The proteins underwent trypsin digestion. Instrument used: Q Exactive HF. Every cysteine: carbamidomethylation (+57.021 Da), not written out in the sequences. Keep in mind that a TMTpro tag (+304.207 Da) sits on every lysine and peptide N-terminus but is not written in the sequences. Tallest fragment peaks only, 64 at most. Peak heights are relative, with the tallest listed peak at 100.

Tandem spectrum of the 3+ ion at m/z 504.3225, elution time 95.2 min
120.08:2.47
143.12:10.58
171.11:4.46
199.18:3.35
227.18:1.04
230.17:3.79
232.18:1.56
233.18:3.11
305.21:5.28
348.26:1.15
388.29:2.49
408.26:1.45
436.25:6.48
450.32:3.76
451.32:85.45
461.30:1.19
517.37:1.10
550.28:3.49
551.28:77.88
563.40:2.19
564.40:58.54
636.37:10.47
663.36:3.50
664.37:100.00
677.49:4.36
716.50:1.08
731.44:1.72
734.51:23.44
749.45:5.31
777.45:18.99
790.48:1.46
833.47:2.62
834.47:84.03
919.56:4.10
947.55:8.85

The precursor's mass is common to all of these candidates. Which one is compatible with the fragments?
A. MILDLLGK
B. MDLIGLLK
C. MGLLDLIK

(B)
The matched b and y ions number 4 for A, 10 for B and 6 for C.

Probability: 99%
Assignments:
451.32 y1
564.40 y2
677.49 y3
734.51 y4
436.25 b1
551.28 b2
664.37 b3
777.45 b4
834.47 b5
947.55 b6
716.50 y4-18
408.26 a1
636.37 a3
749.45 a4
919.56 a6
143.12 int. IG-28
171.11 int. IG
199.18 int. LI-28
227.18 int. LI
305.21 intact tag